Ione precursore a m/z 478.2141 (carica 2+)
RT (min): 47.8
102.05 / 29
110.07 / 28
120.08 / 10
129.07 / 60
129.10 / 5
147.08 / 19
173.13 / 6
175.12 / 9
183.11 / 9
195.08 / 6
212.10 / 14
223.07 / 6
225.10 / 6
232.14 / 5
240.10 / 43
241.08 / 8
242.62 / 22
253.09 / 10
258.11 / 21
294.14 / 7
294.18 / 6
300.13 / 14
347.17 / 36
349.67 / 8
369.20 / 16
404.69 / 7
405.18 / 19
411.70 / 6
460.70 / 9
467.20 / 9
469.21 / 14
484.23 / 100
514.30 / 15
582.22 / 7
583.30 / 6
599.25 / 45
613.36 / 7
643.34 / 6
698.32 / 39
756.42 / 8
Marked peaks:
y(3) 347.17
y(4) 484.23
y(4)^2+ 242.62
y(5) 599.25
y(5)^2+ 300.13
y(6) 698.32
y(6)^2+ 349.67
b(2) 258.11
b(7)^2+ 411.70
y(4)-17 467.20
y(5)-17 582.22
y(7)-18^2+ 404.69
y(7)-17^2+ 405.18
b(2)-18 240.10
b(2)-17 241.08
a(1) 102.05
prec-18^2+ 469.21
int. DH-28 225.10
int. DH 253.09
Imm-H 110.07
Sequence: EQVDHGRD
Chance of being right: 99%
Formula: C37H58N14O16
Calculated monoisotopic mass: 954.4155 Da
Bond coverage: 5 of 7
Protein match: Viral coat protein P2 N-terminal domain-containing protein (EAY07_15855, A0AAW4ARE3)
Protein positions: 203-210
Species: Vibrio anguillarum
Neutral mass: 954.414 Da
Specificity: one end was not made by the enzyme
Order not shown by the fragments: E1-Q2, G6-R7

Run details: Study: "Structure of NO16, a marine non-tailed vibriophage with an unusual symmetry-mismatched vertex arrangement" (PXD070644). The study covers Vibrio anguillarum and Elsinorevirus NO16. Experimental condition: strain: NO16; material: purified virions; extract: S-Trap trypsin digestion; genome: MH730557. enzyme=trypsin. Precursors were fragmented using HCD; instrument: Orbitrap Exploris 240.